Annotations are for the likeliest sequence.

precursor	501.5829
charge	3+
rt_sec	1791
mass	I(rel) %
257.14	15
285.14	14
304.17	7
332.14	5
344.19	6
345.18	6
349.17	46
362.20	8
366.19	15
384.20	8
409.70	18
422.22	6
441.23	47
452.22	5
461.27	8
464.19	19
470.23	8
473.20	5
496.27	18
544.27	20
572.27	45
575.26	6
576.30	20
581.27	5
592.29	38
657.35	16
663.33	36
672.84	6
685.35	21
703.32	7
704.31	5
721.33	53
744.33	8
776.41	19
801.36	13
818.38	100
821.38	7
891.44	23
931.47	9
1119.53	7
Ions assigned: 818.38 [y6], 721.33 [y5], 441.23 [b4], 349.17 [y2], 572.27 [b5], 592.29 [y4], 685.35 [b6], 544.27 [a5], 464.19 [y3], 409.70 [y6++], 657.35 [a6], 257.14 [a2], 366.19 [b3-H2O], 285.14 [b2], 801.36 [y6-NH3], 931.47 [y7], 384.20 [b3], 470.23 [PEKD internal], 304.17 [FVG internal], 1119.53 [y9], 703.32 [y5-H2O], 575.26 [y4-NH3], 332.14 [y2-NH3], 704.31 [y5-NH3]
Ranked matches: {"HFVGMLPEKDC[Propionamide]R": "99%"}
Elemental formula: C65H103N19O18S2 | Theoretical neutral mass: 1501.7170 Da | Precursor error: +6.6 ppm | Matched intensity: 74% | Backbone bonds with an ion: 9 of 11 | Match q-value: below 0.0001 | Protein match: Destrin (DSTN, P60981) | Residues: 70-81 | Protein's organism: Homo sapiens | Precursor neutral mass: 1501.727 Da | Order not shown by the fragments: H1-F2, C11-R12

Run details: This one is from Homo sapiens. Experimental condition: material: cerebral cortex; clinical group: Alzheimer disease; extract: sarkosyl-insoluble fraction. Digestion of the proteins employed trypsin. Data acquired on timsTOF Pro.